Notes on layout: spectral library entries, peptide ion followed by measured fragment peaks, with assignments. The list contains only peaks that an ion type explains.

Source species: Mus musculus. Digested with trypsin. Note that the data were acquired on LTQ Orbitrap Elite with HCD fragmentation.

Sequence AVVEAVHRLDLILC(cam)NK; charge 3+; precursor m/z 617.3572
129.104 (I=27) = y1-H2O;
130.088 (I=7) = y1-NH3;
133.044 (I=6) = imm C(cam);
143.120 (I=100) = a2;
147.115 (I=11) = y1;
171.115 (I=67) = b2;
201.126 (I=13) = int. VE-CO;
229.121 (I=21) = int. VE;
244.132 (I=7) = y2-NH3;
261.159 (I=24) = y2;
270.185 (I=10) = b3;
274.125 (I=4) = int. LC(cam);
300.160 (I=10) = int. VEA;
399.231 (I=6) = b4;
404.164 (I=9) = y3-NH3;
421.192 (I=30) = y3;
522.288 (I=6) = int. HRLD;
534.277 (I=23) = y4;
545.810 (I=9) = b10(2+);
560.654 (I=8) = y14(3+);
572.836 (I=5) = y9(2+);
602.357 (I=5) = b11(2+);
641.365 (I=18) = y10(2+);
647.366 (I=7) = y5;
690.900 (I=12) = y11(2+);
717.909 (I=4) = y12-NH3(2+);
718.406 (I=5) = y12-NH3(2+)+i;
726.421 (I=37) = y12(2+);
760.451 (I=9) = y6;
781.933 (I=8) = y13-H2O(2+);
790.943 (I=40) = y13(2+);
795.453 (I=11) = b14(2+);
831.965 (I=9) = y14-NH3(2+);
840.477 (I=51) = y14(2+)
Chance of being right: 0.90

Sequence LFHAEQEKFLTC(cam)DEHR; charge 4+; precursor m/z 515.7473
120.081 (I=100) = imm F;
133.043 (I=18) = imm C(cam);
175.119 (I=47) = y1;
212.108 (I=23) = y3-H2O(2+);
233.165 (I=68) = a2;
261.160 (I=16) = b2;
312.179 (I=45) = y2;
398.216 (I=25) = b3;
409.165 (I=20) = y6(2+);
441.219 (I=30) = y3;
450.706 (I=15) = y14(4+);
450.960 (I=16) = y14(4+)+i;
556.246 (I=32) = y4;
600.609 (I=18) = y14(3+);
600.944 (I=25) = y14(3+)+i;
716.273 (I=35) = y5;
817.324 (I=51) = y6;
930.406 (I=25) = y7;
1077.480 (I=14) = y8
Chance of being right: 0.99

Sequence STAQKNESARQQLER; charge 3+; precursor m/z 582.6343
161.092 (I=25) = a2;
171.077 (I=31) = b2-H2O;
175.119 (I=31) = y1;
189.087 (I=31) = b2;
200.103 (I=13) = int. AQ;
242.114 (I=26) = b3-H2O;
260.123 (I=3) = b3;
388.182 (I=5) = b4;
494.271 (I=24) = y8(2+);
519.943 (I=28) = y13(3+);
520.276 (I=29) = y13(3+)+i;
550.278 (I=3) = y9-NH3(2+);
553.624 (I=19) = y14(3+);
558.793 (I=20) = y9(2+);
576.634 (I=18) = precursor-H2O(3+);
576.964 (I=27) = precursor-NH3(3+);
607.304 (I=5) = y10-NH3(2+);
615.813 (I=76) = y10(2+);
671.344 (I=5) = y11-NH3(2+);
673.369 (I=2) = y5;
679.860 (I=100) = y11(2+);
734.890 (I=10) = y12-H2O(2+);
735.379 (I=27) = y12-NH3(2+);
743.890 (I=51) = y12(2+);
770.895 (I=15) = y13-NH3(2+);
779.408 (I=93) = y13(2+);
829.929 (I=3) = y14(2+)
Chance of being right: 0.99

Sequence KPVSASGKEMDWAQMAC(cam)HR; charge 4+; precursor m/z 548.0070
159.091 (I=53) = imm W;
175.119 (I=36) = y1;
226.155 (I=11) = b2;
272.127 (I=18) = y4(2+);
307.212 (I=15) = b3-H2O;
312.178 (I=22) = y2;
325.223 (I=13) = b3;
393.165 (I=21) = y6-NH3(2+);
472.208 (I=53) = y3;
530.235 (I=11) = y8(2+);
543.246 (I=100) = y4;
565.779 (I=22) = b11(2+);
658.816 (I=18) = b12(2+);
674.285 (I=98) = y5;
694.334 (I=11) = b13(2+);
785.314 (I=22) = y6-NH3;
802.343 (I=46) = y6;
873.384 (I=18) = y7;
932.900 (I=15) = y16(2+)
Chance of being right: 0.99